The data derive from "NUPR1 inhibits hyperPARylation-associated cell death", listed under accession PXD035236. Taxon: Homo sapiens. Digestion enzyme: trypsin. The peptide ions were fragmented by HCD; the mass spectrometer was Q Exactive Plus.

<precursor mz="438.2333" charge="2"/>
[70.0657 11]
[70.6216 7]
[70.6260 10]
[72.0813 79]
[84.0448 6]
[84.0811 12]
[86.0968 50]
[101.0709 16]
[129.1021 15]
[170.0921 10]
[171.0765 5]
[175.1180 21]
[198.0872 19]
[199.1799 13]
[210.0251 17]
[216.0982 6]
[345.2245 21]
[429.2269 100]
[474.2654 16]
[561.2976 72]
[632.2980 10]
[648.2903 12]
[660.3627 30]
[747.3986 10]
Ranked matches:
#1 QSVSEAVR (confidence 99%)
Explained intensity: 70% | Protein's organism: Homo sapiens
Fragment ions:
72.0813 → Imm-V
84.0448 → Imm-E-H2O
101.0709 → a1
175.1180 → y1
198.0872 → b2-H2O
216.0982 → b2
345.2245 → y3
429.2269 → p-H2O++
474.2654 → y4
561.2976 → y5
660.3627 → y6
747.3986 → y7